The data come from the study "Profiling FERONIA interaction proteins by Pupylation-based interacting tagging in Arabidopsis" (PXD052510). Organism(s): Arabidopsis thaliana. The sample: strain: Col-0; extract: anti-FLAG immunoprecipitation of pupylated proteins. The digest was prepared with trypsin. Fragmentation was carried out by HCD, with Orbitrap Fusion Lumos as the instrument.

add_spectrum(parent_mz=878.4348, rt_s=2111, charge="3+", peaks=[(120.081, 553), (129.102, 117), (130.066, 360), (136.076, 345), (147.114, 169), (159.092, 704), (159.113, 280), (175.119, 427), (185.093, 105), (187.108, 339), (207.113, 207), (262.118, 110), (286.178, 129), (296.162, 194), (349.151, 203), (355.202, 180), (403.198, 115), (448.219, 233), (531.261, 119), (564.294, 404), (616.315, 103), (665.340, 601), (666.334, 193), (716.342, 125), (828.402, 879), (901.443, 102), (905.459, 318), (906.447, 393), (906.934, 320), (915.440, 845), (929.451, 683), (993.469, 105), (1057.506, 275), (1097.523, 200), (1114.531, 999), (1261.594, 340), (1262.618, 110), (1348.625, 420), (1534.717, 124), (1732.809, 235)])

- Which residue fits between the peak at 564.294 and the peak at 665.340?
  Between the peaks lies a gap of 101.046, matching threonine (T), for which the residue mass is 101.048.

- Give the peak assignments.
  175.12 y1; 564.29 y5; 665.34 y6; 828.40 y7; 929.45 y8; 1057.51 y9; 1114.53 y10; 1261.59 y11; 1348.63 y12; 1534.72 y13; 1732.81 y15; 915.44 y16(2+); 187.11 b2; 286.18 b3; 1097.52 y10-NH3; 906.45 y16-H2O(2+); 906.93 y16-NH3(2+); 355.20 b4-H2O; 616.32 b6-H2O; 159.11 a2; 262.12 internal FN; 296.16 internal PPT; 349.15 internal SFN; 448.22 internal VSFN; 716.34 internal PPTWSF; 120.08 Imm-F; 136.08 Imm-Y; 159.09 Imm-W

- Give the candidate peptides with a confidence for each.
  SVVSFNVAPPTWSFGQTYTGGQFR
Conf.: 99%
Close rivals: nothing close

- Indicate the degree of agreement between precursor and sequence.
  Theoretical m/z 878.4310; mass error +4.4 ppm.

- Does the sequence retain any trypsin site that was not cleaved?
  It has none.

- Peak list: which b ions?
  b2 and b3.

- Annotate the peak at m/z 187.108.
  That's b2 at m/z 187.108, in other words the first 2 residues (SV), charge 1+.